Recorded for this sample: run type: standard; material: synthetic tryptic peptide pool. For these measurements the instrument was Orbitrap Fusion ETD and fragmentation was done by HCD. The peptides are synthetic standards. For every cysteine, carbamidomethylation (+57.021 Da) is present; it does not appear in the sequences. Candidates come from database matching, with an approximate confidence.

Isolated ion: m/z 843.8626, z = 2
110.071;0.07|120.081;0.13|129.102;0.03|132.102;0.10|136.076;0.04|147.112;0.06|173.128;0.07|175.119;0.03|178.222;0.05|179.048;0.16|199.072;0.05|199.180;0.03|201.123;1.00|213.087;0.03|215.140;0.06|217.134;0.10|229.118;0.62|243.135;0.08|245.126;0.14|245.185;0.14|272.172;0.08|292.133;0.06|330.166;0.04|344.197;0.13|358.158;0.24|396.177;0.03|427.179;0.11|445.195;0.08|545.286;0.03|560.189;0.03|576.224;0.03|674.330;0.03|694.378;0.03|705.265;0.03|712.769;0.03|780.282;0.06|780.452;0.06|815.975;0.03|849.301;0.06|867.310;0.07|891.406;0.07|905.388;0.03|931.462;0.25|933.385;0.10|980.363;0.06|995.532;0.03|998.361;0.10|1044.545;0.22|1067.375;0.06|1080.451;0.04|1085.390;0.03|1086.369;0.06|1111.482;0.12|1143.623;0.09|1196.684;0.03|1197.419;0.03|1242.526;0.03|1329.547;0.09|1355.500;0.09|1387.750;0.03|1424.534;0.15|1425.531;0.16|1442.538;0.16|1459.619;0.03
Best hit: DLESMGYHFCDSLL 0.99
Modifications: only the fixed ones
Precursor mass error: +2.4 ppm
Share of listed intensity explained: 61%
Cleavages seen: 10 of 13
Measured neutral mass: 1685.711 Da
Peptide ends: one end was not made by the enzyme
Peak annotations: 132.102 y1 | 245.185 y2 | 891.406 y7 | 1111.482 y9 | 1242.526 y10 | 1329.547 y11 | 229.118 b2 | 358.158 b3 | 445.195 b4 | 576.224 b5 | 933.385 b8 | 1080.451 b9 | 1355.500 b11 | 1442.538 b12 | 427.179 b4-H2O | 1424.534 b12-H2O | 712.769 b12-H2O(2+) | 201.123 a2 | 330.166 a3 | 905.388 a8 | 215.140 int. LE-CO | 243.135 int. LE | 560.189 int. HFCD | 110.071 imm. H | 120.081 imm. F | 136.076 imm. Y | 1425.531 b12-H2O iso1